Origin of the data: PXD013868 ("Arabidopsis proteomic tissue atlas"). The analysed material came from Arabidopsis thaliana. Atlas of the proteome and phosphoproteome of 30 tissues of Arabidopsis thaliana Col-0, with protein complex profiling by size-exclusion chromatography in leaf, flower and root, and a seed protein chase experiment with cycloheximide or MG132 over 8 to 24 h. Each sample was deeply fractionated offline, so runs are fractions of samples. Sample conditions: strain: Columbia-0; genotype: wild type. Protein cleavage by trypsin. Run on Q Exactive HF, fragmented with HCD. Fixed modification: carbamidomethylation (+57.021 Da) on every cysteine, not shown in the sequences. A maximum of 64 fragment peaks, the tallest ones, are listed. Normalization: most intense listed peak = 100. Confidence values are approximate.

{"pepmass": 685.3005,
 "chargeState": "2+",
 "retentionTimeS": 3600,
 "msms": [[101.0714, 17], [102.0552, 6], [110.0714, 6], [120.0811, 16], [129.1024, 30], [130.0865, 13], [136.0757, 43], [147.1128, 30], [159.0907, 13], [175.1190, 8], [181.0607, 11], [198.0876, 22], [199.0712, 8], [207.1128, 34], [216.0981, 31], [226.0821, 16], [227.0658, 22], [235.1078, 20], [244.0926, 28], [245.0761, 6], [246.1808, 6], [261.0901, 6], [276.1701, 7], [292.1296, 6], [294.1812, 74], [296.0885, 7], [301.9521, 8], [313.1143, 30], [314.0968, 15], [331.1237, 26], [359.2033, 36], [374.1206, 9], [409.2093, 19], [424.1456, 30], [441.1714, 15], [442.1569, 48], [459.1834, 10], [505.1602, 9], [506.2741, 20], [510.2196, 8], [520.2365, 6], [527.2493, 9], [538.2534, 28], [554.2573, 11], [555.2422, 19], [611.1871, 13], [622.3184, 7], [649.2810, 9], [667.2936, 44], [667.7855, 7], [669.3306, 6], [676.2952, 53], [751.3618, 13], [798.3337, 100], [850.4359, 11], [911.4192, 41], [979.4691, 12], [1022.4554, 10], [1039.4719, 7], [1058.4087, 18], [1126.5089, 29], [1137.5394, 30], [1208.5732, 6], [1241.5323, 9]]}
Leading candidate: QDSQIMEEDFK - 99%
Molecular formula: C57H88N14O23S
Matched intensity: 68%
Bonds covered: 10 of 10
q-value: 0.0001
Order not fixed by the main ion series: none
Assignments:
mz,ion
101.0714,a(1)
102.0552,immonium E
120.0811,immonium F
129.1024,y(1)-H2O
130.0865,y(1)-NH3
147.1128,y(1)
216.0981,a(2)
226.0821,b(2)-H2O
227.0658,b(2)-NH3
244.0926,b(2)
245.0761,ED internal
261.0901,ME internal
276.1701,y(2)-H2O
294.1812,y(2)
313.1143,b(3)-H2O
314.0968,b(3)-NH3
331.1237,b(3)
374.1206,EED internal
409.2093,y(3)
441.1714,b(4)-H2O
442.1569,b(4)-NH3
459.1834,b(4)
505.1602,MEED internal
520.2365,y(8)^2+
538.2534,y(4)
554.2573,b(5)-H2O
555.2422,b(5)-NH3
649.2810,y(5)-H2O
667.2936,y(5)
676.2952,parent-H2O^2+
798.3337,y(6)
911.4192,y(7)
1022.4554,y(8)-NH3
1039.4719,y(8)
1058.4087,b(9)-H2O
1126.5089,y(9)
1241.5323,y(10)